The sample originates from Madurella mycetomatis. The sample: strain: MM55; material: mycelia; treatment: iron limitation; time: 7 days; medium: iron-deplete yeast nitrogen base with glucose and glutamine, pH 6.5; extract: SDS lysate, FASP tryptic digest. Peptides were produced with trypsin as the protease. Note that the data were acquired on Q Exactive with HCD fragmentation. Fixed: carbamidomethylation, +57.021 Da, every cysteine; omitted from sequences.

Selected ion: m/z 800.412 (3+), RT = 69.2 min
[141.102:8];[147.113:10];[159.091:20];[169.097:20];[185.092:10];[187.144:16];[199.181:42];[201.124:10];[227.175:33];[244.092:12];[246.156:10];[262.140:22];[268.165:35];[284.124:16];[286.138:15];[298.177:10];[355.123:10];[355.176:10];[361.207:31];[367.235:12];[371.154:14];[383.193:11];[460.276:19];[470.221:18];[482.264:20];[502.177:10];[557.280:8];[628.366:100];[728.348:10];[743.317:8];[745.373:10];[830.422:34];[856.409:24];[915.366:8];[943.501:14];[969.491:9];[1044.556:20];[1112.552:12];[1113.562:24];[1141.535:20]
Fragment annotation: 147.113 y1; 262.140 y2; 361.207 y3; 460.276 y4; 628.366 y6; 830.422 y8; 943.501 y9; 1044.556 y10; 227.175 b2; 728.348 b7; 856.409 b8; 969.491 b9; 1141.535 b11; 199.181 a2; 141.102 PA-CO internal; 169.097 PA internal; 201.124 LS internal; 244.092 DQ internal; 268.165 PAV internal; 284.124 DPA internal; 286.138 LGD internal; 367.235 PAVV internal; 371.154 SDPA internal; 383.193 DPAV internal; 482.264 PAVVD internal; 502.177 EEDQ internal
Shortlist:
  ILAGEEDQLGDITTLSDPAVVDK (0.99)
Modifications: none | Theoretical neutral mass: 2398.2115 Da | Share of listed intensity explained: 77% | Backbone bonds with an ion: 13 of 22 | From protein: Acetyl-coenzyme A synthetase (MMYC01_200730, A0A175WGR3) | Taxon: Madurella mycetomatis | Precursor neutral mass: 2398.214 Da